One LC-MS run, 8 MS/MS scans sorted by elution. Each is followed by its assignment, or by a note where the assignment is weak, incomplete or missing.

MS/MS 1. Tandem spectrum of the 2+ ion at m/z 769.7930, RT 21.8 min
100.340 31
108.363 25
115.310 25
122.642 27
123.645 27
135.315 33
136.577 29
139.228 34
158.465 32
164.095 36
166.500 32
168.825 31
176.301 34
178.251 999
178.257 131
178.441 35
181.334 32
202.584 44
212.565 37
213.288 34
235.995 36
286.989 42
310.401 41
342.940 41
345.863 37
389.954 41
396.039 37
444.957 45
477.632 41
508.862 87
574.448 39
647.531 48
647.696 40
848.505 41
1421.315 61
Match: unidentified

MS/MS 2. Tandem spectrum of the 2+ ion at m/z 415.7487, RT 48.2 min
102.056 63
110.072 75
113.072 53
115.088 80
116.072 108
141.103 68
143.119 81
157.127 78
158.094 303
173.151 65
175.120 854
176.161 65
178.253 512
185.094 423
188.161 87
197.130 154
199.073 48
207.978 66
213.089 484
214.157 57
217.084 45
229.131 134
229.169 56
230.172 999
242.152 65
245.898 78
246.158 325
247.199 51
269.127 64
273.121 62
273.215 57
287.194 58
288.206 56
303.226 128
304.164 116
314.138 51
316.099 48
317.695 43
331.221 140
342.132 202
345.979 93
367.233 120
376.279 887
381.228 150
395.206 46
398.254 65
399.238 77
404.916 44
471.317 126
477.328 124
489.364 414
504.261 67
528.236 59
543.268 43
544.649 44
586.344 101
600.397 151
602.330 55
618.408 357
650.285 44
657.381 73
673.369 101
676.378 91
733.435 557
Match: no peptide assigned

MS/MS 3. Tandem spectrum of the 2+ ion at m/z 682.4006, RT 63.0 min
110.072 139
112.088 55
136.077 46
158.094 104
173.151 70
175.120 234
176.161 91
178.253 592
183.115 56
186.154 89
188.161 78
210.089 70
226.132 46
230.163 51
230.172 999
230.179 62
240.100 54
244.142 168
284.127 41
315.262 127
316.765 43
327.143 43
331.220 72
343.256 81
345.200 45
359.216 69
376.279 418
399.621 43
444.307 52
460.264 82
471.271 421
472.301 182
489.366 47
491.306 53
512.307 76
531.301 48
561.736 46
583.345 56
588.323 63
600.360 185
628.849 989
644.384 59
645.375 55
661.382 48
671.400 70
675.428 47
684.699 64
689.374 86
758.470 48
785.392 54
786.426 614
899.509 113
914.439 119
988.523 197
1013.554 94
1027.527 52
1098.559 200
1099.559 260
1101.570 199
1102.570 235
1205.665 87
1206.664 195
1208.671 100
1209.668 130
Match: (tmt)-TEQTALDK(tmt)
Certainty: 80%
Fragment annotation:
- intact tag, 230.172
- y(1), 376.279
- b(7), 988.523
- b(4), 689.374
- b(2), 460.264
- b(1), 331.220
- b(3), 588.323
- y(2), 491.306
- y(5)-H2O, 758.470
- y(4), 675.428

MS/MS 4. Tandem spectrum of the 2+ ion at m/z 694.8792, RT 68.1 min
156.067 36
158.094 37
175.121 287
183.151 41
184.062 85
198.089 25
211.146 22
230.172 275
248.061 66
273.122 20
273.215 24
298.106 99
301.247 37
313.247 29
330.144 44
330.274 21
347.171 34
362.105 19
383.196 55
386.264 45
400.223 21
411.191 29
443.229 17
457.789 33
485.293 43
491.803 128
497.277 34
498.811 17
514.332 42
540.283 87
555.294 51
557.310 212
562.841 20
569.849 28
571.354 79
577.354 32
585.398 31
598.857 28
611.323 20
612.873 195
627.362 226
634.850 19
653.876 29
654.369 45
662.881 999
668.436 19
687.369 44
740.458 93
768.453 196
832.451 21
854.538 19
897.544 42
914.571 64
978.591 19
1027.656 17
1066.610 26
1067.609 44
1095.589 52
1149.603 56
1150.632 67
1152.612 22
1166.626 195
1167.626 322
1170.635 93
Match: no peptide assigned

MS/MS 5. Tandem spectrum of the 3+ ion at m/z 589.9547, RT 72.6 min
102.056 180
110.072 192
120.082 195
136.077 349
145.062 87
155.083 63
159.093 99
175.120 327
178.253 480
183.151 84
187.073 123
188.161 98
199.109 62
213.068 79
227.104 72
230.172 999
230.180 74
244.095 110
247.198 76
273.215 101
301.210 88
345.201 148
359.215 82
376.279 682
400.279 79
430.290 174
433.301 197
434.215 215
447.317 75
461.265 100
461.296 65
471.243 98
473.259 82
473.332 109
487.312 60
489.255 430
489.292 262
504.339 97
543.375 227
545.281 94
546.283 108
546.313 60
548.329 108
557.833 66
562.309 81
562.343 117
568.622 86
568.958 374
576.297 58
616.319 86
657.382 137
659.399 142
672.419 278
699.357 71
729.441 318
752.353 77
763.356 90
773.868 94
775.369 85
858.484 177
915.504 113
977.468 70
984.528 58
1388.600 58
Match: not identified

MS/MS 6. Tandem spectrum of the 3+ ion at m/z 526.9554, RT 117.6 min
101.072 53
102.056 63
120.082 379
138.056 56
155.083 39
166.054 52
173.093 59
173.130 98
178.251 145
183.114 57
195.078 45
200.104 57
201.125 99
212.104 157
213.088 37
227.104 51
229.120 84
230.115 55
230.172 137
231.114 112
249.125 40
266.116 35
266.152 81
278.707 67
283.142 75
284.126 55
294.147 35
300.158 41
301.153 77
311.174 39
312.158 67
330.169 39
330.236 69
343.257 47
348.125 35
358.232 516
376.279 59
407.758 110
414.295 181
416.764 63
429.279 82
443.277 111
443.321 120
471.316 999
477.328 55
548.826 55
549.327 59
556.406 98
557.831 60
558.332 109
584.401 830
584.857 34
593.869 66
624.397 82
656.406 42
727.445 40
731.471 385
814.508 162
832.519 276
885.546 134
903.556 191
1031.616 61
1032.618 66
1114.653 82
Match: no reliable match

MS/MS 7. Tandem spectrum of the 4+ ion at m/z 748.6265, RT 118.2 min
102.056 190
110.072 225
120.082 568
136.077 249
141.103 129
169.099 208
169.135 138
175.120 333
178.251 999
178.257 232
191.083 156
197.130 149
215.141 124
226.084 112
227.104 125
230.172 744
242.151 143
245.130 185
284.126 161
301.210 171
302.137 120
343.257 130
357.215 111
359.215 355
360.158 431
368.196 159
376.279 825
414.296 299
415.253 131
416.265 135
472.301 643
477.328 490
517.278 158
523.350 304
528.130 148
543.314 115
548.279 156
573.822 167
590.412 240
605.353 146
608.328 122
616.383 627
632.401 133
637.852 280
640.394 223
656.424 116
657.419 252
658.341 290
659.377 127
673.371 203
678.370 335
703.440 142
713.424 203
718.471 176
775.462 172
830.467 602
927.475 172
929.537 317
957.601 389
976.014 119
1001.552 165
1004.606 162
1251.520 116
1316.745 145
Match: none found

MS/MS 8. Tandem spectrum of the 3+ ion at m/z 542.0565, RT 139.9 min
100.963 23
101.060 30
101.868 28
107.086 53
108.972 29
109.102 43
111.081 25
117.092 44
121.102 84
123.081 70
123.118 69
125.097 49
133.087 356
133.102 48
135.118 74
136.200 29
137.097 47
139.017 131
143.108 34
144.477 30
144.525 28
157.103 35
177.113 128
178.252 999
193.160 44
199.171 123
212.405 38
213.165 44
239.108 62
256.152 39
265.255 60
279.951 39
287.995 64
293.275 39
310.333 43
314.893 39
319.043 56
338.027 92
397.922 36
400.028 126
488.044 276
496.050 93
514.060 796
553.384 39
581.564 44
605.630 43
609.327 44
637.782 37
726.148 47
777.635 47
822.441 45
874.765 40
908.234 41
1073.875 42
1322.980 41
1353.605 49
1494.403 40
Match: unassigned

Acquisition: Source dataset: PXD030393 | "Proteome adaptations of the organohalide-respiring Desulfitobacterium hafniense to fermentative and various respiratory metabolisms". The sample was prepared from Desulfitobacterium hafniense DCB-2. Sample conditions: strain: DCB-2; material: cells; extract: OFF-Gel peptide fraction; fraction: 01. The proteins had been digested by trypsin. The peptide ions were fragmented by HCD; the mass spectrometer was Orbitrap Fusion Lumos.